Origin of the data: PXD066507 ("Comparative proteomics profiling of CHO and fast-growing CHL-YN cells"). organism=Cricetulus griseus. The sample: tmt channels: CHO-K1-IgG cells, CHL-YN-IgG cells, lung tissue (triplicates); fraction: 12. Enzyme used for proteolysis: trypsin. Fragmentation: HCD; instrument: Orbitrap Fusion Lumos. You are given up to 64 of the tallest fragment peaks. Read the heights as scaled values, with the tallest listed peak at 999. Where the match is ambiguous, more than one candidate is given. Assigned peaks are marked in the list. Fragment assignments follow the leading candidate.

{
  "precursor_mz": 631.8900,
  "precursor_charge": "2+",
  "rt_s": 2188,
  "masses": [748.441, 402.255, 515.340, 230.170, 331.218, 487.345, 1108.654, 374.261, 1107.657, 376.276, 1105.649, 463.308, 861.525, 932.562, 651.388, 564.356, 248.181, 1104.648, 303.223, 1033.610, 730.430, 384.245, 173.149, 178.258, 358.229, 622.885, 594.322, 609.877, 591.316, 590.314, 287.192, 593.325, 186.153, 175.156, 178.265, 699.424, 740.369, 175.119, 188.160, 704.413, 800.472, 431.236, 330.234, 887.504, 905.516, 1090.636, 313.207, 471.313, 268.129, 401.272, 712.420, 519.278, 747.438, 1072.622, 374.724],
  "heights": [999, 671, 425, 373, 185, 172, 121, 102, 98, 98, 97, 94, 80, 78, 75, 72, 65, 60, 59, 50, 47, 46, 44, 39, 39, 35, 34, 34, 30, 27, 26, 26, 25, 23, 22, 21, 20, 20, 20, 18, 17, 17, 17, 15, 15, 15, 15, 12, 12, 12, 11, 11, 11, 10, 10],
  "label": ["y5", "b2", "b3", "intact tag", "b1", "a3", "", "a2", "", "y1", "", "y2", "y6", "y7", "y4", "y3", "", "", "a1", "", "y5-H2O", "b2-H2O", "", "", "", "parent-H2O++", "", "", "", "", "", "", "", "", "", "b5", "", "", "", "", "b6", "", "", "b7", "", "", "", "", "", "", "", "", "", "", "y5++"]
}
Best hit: (+229.16)-TAIPSTSK(+229.16) (firm)
PTMs: a TMT 6/10/11-plex tag on the N-terminus and a TMT 6/10/11-plex tag on K8
Elemental formula: C50[13C]8H101N11[15N]2O17
Explained intensity: 77%
Bond coverage: 7 of 7
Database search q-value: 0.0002
Protein's organism: Cricetulus griseus
Precursor neutral mass: 1261.765 Da
Order taken from the database: none